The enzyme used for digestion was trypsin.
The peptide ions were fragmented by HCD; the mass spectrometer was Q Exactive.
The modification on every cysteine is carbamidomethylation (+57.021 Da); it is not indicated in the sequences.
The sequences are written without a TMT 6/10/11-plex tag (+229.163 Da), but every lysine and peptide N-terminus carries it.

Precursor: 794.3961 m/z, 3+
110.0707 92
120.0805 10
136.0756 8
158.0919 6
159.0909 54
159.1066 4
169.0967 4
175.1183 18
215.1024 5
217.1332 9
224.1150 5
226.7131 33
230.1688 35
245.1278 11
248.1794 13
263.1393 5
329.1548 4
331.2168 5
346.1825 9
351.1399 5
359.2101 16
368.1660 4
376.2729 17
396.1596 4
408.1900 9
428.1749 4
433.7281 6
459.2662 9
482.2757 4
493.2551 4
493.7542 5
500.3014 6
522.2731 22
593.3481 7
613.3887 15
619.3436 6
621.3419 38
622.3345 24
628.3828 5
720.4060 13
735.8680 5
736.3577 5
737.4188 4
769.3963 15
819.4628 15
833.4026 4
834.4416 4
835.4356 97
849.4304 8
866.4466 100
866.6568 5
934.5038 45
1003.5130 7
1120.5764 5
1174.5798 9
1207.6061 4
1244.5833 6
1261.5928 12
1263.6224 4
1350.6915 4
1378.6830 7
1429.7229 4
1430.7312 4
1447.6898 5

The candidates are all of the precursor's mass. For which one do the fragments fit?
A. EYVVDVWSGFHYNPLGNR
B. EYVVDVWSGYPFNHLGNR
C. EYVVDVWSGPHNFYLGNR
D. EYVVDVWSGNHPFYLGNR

D. b and y ions matched in the spectrum: 15 for A, 14 for B, 16 for C and 20 for D.

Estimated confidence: firm
Fragment assignments: 866.4466 y7+, 835.4356 b5+, 110.0707 imm. H, 159.0909 imm. W, 934.5038 b6+, 621.3419 b3+, 230.1688 intact tag, 622.3345 y5+, 522.2731 b2+, 175.1183 y1+, 359.2101 b1+, 769.3963 y6+, 720.4060 b4+, 1261.5928 y11+, 245.1278 int(PF), 120.0805 imm. F, 408.1900 int(PFY), 1174.5798 y10+, 217.1332 int(PF-CO), 459.2662 y4+, 346.1825 y3+, 849.4304 y7-NH3+, 136.0756 imm. Y, 1003.5130 y8+, 1378.6830 b10+, 593.3481 a3+, 1244.5833 y11-NH3+, 433.7281 y7++, 158.0919 y1-NH3+, 331.2168 a1+, 215.1024 int(VD), 1120.5764 b7+, 1447.6898 y12+, 263.1393 int(YV), 1350.6915 a10+, 329.1548 y3-NH3+, 396.1596 int(SGNH), 1207.6061 b8+